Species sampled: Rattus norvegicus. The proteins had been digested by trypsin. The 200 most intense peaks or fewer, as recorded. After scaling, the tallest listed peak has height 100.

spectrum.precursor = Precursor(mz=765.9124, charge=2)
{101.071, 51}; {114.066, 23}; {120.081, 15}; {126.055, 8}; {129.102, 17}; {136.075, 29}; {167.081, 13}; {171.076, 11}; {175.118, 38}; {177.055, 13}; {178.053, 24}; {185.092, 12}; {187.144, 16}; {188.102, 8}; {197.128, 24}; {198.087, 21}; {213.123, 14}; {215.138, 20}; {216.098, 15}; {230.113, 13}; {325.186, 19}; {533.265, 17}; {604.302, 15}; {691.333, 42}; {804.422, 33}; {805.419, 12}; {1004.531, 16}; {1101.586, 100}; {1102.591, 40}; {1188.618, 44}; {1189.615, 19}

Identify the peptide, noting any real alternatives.
LTQSPSLLSASVGDR
Confidence: confident, 99%

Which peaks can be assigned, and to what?
175.118 → y1+
533.265 → y5+
604.302 → y6+
691.333 → y7+
804.422 → y8+
1004.531 → y10+
1101.586 → y11+
1188.618 → y12+
215.138 → b2+
197.128 → b2-H2O+
325.186 → b3-H2O+
187.144 → a2+
167.081 → internal SP-H2O
185.092 → internal SP
188.102 → internal QS-CO
198.087 → internal QS-H2O
216.098 → internal QS
230.113 → internal TQ
101.071 → immonium Q
805.419 → y8+ 13C
1102.591 → y11+ 13C
1189.615 → y12+ 13C